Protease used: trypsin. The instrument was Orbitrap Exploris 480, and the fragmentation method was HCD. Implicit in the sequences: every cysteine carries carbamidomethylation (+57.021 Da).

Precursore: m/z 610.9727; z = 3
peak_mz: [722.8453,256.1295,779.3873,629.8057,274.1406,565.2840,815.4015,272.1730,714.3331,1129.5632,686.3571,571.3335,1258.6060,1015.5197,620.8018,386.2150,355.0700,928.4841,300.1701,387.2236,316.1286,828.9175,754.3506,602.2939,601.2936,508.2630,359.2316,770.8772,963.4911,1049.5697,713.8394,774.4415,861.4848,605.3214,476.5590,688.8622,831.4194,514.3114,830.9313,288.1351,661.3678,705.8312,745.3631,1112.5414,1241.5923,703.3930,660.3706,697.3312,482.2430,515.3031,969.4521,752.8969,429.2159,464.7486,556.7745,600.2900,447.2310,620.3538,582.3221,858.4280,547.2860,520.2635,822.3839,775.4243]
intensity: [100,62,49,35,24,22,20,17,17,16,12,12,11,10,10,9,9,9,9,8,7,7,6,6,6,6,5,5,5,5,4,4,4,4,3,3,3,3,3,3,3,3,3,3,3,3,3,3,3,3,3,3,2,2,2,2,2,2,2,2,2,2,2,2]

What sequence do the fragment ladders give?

Charge 3+ and m/z 610.9727 put the neutral mass of the precursor at 1829.896 Da.

The y series is read from the C-terminus and starts from water plus a proton (19.018):
y2 272.1730: +253.1552 = tentatively P + R, order unknown
y3 386.2150: +114.0420 = N
y4 514.3114: +128.0964 = K
y5 571.3335: +57.0221 = G
y6 686.3571: +115.0236 = D
y7 815.4015: +129.0444 = E
y8 928.4841: +113.0826 = L/I
y9 1015.5197: +87.0356 = S
y10 1129.5632: +114.0435 = N
y11 1258.6060: +129.0428 = E
MH+ minus the last y ion: 572.30 = a gap, left open

b ladder, starting at 1.007 for a proton, read from the N-terminus:
b ion 274.1406: +273.1333 = tentatively C(+57.02) + L/I, order unknown
b ion 387.2236: +113.0830 = L/I

Across the two ladders, b 387.2236 to the complement of y 1258.6060: 186.08 = W

Reading, N- to C-terminus: [273.1333]LWENSLEDGKN[253.1552] (unresolved stretches are given as masses). L = Leu or Ile.

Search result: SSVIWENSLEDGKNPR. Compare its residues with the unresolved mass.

273.1333 = SSV (calculated 273.132)
253.1552 = PR (calculated 253.154)
Whole peptide: calculated 1829.891 Da, measured 1829.896.

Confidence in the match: high
Fragment annotation:
y12++	722.8453
b3-H2O	256.1295
y13++	779.3873
y11++	629.8057
b3	274.1406
y10++	565.2840
y7	815.4015
y2	272.1730
y10	1129.5632
y6	686.3571
y5	571.3335
y11	1258.6060
y9	1015.5197
y11-H2O++	620.8018
y3	386.2150
y8	928.4841
int IW	300.1701
b4	387.2236
int WE	316.1286
y14++	828.9175
y9++	508.2630
a4	359.2316
y13-NH3++	770.8772
y12-H2O++	713.8394
y4	514.3114
int WE-CO	288.1351
y10-NH3	1112.5414
int IWE	429.2159
y8++	464.7486
y10-NH3++	556.7745